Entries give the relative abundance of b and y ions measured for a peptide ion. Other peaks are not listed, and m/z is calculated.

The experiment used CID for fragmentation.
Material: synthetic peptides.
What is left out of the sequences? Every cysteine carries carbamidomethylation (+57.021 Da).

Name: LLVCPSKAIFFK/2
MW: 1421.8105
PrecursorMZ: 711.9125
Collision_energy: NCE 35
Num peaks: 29
227.175 144 b2
294.181 85 y2
326.244 89 b3
377.237 7 y6++
435.249 1 b8++
441.250 162 y3
469.279 71 y8++
486.274 86 b4
491.791 6 b9++
549.294 451 y9++
554.334 45 y4
565.326 27 b10++
583.327 34 b5
598.828 661 y10++
625.371 95 y5
638.860 26 b11++
655.370 166 y11++
670.359 24 b6
753.466 21 y6
798.454 13 b7
840.498 34 y7
869.491 46 b8
937.551 999 y8
982.575 169 b9
1097.581 387 y9
1129.644 176 b10
1196.650 186 y10
1276.712 105 b11
1309.734 3 y11

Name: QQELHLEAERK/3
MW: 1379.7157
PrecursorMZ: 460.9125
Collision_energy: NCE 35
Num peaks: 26
147.113 38 y1
152.111 35 y2++
252.150 291 y4++
257.124 38 b2
303.214 138 y2
316.672 51 y5++
318.659 43 b5++
373.214 389 y6++
386.167 45 b3
432.257 93 y3
439.722 288 b7++
441.743 534 y7++
475.241 13 b8++
498.285 849 y8++
499.251 133 b4
503.294 177 y4
539.762 97 b9++
562.807 999 y9++
617.812 448 b10++
626.836 202 y10++
632.336 140 y5
636.310 165 b5
745.420 39 y6
749.394 12 b6
878.437 11 b7
882.479 4 y7

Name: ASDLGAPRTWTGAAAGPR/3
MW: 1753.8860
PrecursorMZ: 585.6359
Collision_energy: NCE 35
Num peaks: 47
165.100 1 y3++
175.119 2 y1
236.137 4 y5++
271.656 3 y6++
272.172 9 y2
274.103 72 b3
300.167 5 y7++
329.193 68 y3
350.690 8 y8++
387.187 80 b4
400.230 52 y4
435.227 5 b9++
443.730 5 y9++
444.209 34 b5
471.267 49 y5
494.254 2 y10++
515.246 120 b6
528.267 59 b10++
542.305 29 y6
572.305 10 y11++
578.791 30 b11++
599.326 80 y7
607.302 22 b12++
612.299 31 b7
620.831 483 y12++
642.820 42 b13++
656.349 167 y13++
678.339 97 b14++
684.860 999 y14++
700.374 47 y8
713.857 130 b15++
741.402 146 y15++
742.368 30 b16++
768.400 11 b8
790.894 6 b17++
798.916 266 y16++
842.432 16 y17++
869.448 6 b9
886.453 3 y9
987.501 3 y10
1055.527 8 b10
1143.602 1 y11
1156.575 2 b11
1213.596 1 b12
1240.655 1 y12
1284.633 1 b13
1355.670 1 b14

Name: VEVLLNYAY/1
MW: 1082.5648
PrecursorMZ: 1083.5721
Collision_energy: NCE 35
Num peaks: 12
328.187 18 b3
416.182 9 y3
441.271 56 b4
530.225 57 y4
554.355 140 b5
643.309 104 y5
668.398 169 b6
756.393 152 y6
831.461 852 b7
855.461 89 y7
902.498 999 b8
984.504 3 y8

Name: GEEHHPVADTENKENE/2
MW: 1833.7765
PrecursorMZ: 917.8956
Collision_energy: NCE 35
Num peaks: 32
316.114 2 b3
391.146 11 y3
453.173 143 b4
519.241 93 y4
537.236 8 b10++
590.232 709 b5
623.283 9 y11++
633.284 193 y5
658.779 87 b12++
687.284 62 b6
691.813 82 y12++
722.826 211 b13++
760.342 298 y13++
762.326 36 y6
786.353 276 b7
787.348 686 b14++
824.864 316 y14++
844.369 677 b15++
857.390 174 b8
863.374 516 y7
889.385 2 y15++
972.417 502 b9
978.401 89 y8
1049.438 191 y9
1073.465 56 b10
1148.507 34 y10
1202.507 218 b11
1245.559 999 y11
1316.550 117 b12
1382.618 170 y12
1444.645 91 b13
1573.688 7 b14

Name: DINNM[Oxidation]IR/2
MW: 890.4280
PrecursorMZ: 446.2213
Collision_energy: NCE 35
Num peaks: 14
175.119 86 y1
229.118 268 b2
275.144 1 y4++
288.203 182 y2
332.166 248 y5++
343.161 52 b3
388.708 46 y6++
435.238 50 y3
457.204 18 b4
549.281 143 y4
604.240 111 b5
663.324 999 y5
717.324 77 b6
776.408 1 y6

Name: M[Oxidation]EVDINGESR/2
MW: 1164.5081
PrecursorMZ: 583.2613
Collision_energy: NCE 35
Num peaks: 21
175.119 14 y1
262.151 134 y2
277.085 230 b2
338.175 5 y6++
376.154 482 b3
391.194 45 y3
395.688 5 y7++
445.222 24 y8++
448.215 225 y4
491.181 185 b4
509.744 12 y9++
562.258 625 y5
604.265 147 b5
675.342 223 y6
718.308 91 b6
775.329 31 b7
790.369 999 y7
889.437 603 y8
904.372 75 b8
991.404 21 b9
1018.480 38 y9

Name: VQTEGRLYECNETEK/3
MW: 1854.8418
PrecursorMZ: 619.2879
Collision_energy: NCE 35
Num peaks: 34
228.134 58 b2
276.155 1 y2
310.648 1 y5++
329.182 7 b3
336.177 1 b6++
377.203 7 y3
390.663 3 y6++
392.719 2 b7++
455.185 3 y7++
458.225 4 b4
474.251 6 b8++
506.246 2 y4
515.246 1 b5
536.716 7 y8++
538.772 10 b9++
593.258 2 y9++
620.289 1 y5
671.309 2 y10++
671.347 2 b6
699.820 62 y11++
740.330 3 b12++
764.341 104 y12++
780.319 17 y6
784.431 4 b7
790.854 1 b13++
814.865 999 y13++
855.375 6 b14++
878.894 34 y14++
909.362 18 y7
947.495 2 b8
1072.425 4 y8
1076.537 1 b9
1185.509 1 y9
1236.568 1 b10

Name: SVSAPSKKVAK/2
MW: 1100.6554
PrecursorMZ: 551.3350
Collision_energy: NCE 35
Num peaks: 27
187.108 153 b2
218.150 73 y2
274.140 131 b3
287.208 2 y5++
317.218 60 y3
329.182 1 b7++
330.724 6 y6++
345.177 35 b4
379.250 359 y7++
393.229 8 b8++
414.769 149 y8++
442.230 27 b5
442.764 27 b9++
445.313 105 y4
458.285 999 y9++
478.282 41 b10++
507.819 87 y10++
529.262 70 b6
573.408 22 y5
657.357 23 b7
660.440 50 y6
757.493 965 y7
785.452 75 b8
828.530 159 y8
884.520 172 b9
915.562 476 y9
955.557 254 b10

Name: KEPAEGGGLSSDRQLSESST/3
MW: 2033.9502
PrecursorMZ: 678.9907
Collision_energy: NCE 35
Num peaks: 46
207.098 16 y2
258.145 94 b2
278.142 2 b5++
294.130 45 y3
335.164 3 b7++
355.198 9 b3
363.674 4 b8++
420.217 20 b9++
423.172 34 y4
426.235 8 b4
454.228 7 y8++
463.733 27 b10++
507.249 29 b11++
510.204 129 y5
555.257 62 y10++
555.277 62 b5
564.762 38 b12++
598.773 67 y11++
612.299 29 b6
623.288 96 y6
642.813 240 b13++
655.315 63 y12++
669.320 269 b7
706.842 90 b14++
712.337 18 y14++
726.342 14 b8
740.847 33 y15++
751.347 24 y7
763.384 668 b15++
805.369 16 y16++
806.900 289 b16++
839.426 35 b9
871.421 999 b17++
889.414 64 y18++
907.448 44 y8
914.937 679 b18++
926.458 27 b10
953.935 60 y19++
958.453 503 b19++
1013.490 9 b11
1022.475 20 y9
1109.507 17 y10
1128.517 8 b12
1196.539 6 y11
1309.623 1 y12
1366.645 1 y13

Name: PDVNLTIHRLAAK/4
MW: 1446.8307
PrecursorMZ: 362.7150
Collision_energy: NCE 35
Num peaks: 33
145.097 1 y3++
147.113 12 y1
186.796 62 y5+++
213.087 47 b2
218.150 11 y2
232.482 31 y6+++
270.177 89 y7+++
279.690 33 y5++
289.187 16 y3
303.859 106 y8+++
312.155 92 b3
341.554 49 y9+++
348.219 419 y6++
349.530 52 b9+++
379.568 5 y10+++
387.224 10 b10+++
402.271 18 y4
404.761 999 y7++
410.903 10 b11+++
412.591 226 y11+++
426.198 201 b4
455.285 292 y8++
511.827 40 y9++
539.282 131 b5
558.372 11 y5
568.849 70 y10++
580.333 3 b10++
618.383 1 y11++
640.330 21 b6
695.431 8 y6
753.414 1 b7
808.515 1 y7
909.563 1 y8

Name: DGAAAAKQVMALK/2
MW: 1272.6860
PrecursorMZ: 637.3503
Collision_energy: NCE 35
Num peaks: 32
244.093 136 b3
260.197 78 y2
293.153 2 b7++
315.130 83 b4
331.234 84 y3
345.204 2 y6++
357.182 17 b8++
386.167 84 b5
406.717 28 b9++
409.252 14 y7++
457.204 63 b6
462.274 103 y4
472.237 43 b10++
480.289 126 y9++
507.755 38 b11++
515.807 366 y10++
551.326 106 y11++
561.343 100 y5
564.298 27 b12++
579.837 999 y12++
585.299 53 b7
689.401 205 y6
713.358 57 b8
812.426 129 b9
817.496 338 y7
888.534 450 y8
943.467 94 b10
959.571 317 y9
1014.504 224 b11
1030.608 96 y10
1101.645 6 y11
1127.588 211 b12

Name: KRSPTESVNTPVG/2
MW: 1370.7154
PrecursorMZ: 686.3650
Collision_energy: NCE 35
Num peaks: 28
272.160 608 y3
285.203 50 b2
350.193 6 b6++
372.235 33 b3
373.208 166 y4
443.243 23 b8++
469.288 91 b4
487.251 30 y5
500.265 52 b9++
550.788 271 b10++
570.336 31 b5
586.320 15 y6
599.315 223 b11++
622.318 51 y12++
648.849 999 b12++
673.352 68 y7
699.378 243 b6
786.410 65 b7
802.394 9 y8
885.479 376 b8
903.442 4 y9
999.522 416 b9
1000.495 186 y10
1087.527 61 y11
1100.569 843 b10
1197.622 5 b11
1243.628 57 y12
1296.691 1 b12

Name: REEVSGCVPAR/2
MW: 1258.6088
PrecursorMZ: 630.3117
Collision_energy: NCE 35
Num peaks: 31
175.119 1 y1
246.156 14 y2
286.151 168 b2
301.151 8 b5++
301.658 8 y5++
329.661 14 b6++
330.168 2 y6++
343.209 214 y3
373.684 2 y7++
409.677 5 b7++
415.194 381 b3
423.219 6 y8++
442.277 89 y4
459.211 8 b8++
487.740 8 y9++
507.737 25 b9++
514.262 79 b4
543.256 12 b10++
552.261 1 y10++
601.294 128 b5
602.308 90 y5
658.315 51 b6
659.329 194 y6
746.361 364 y7
818.346 263 b7
845.430 778 y8
917.415 999 b8
974.472 434 y9
1014.467 17 b9
1085.504 537 b10
1103.515 534 y10